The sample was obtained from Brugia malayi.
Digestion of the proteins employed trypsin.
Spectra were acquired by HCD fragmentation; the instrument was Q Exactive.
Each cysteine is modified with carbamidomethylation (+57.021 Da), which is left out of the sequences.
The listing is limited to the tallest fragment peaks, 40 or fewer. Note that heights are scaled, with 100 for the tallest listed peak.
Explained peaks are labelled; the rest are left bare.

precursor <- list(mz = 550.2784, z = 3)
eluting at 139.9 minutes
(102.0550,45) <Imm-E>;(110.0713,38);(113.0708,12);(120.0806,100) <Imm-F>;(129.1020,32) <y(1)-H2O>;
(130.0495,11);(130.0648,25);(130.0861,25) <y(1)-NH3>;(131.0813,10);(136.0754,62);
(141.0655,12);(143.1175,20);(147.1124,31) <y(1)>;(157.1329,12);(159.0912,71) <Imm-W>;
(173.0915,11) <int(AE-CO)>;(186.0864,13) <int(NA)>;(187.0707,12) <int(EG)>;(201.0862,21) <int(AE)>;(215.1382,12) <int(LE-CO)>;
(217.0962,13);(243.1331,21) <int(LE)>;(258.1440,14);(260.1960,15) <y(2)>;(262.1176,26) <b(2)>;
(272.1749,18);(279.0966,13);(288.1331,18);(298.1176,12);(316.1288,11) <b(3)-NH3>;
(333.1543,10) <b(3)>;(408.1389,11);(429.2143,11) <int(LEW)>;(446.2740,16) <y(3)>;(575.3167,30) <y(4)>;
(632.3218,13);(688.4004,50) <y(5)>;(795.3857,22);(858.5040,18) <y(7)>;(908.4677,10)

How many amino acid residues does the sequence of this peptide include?
A total of 14 residues.

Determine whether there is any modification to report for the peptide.
No modification to report.

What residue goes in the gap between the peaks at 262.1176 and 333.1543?
Gap 71.0367: alanine (A), residue mass 71.0371.

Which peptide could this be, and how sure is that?
FNAEEAEGLLEWIK, firm

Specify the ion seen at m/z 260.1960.
Peak at m/z 260.1960, assigned y(2): the last 2 residues (IK), charge 1+.

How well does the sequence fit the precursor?
Referenced to the computed m/z of 550.2788, the error is -0.6 ppm.